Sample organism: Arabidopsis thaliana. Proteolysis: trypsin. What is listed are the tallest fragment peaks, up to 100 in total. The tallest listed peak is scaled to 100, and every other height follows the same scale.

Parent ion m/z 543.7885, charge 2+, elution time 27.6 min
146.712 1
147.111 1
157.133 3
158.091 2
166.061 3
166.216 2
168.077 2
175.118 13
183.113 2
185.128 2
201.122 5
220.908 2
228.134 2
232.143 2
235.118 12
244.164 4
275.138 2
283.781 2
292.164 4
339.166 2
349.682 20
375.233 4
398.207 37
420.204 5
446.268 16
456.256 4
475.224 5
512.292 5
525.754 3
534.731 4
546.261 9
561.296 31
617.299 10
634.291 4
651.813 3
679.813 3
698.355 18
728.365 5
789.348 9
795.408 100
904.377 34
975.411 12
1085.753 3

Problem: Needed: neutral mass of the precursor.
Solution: Evaluating 2 × (m/z − 1.00728) gives 1085.562 Da.

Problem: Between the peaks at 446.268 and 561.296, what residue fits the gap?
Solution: Spacing 115.028 -> aspartate (D), residue mass 115.027.

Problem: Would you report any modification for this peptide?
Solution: No, nothing to report.

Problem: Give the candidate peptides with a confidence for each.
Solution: YKPHDASLR
Confidence: 0.99

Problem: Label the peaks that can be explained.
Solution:
- y1, 175.118
- y3, 375.233
- y4, 446.268
- y5, 561.296
- y6, 698.355
- y6²⁺, 349.682
- y7, 795.408
- y7²⁺, 398.207
- b2, 292.164
- y1-NH3, 158.091
- b2-NH3, 275.138
- int(SL-H2O), 183.113
- int(SL), 201.122
- int(PH), 235.118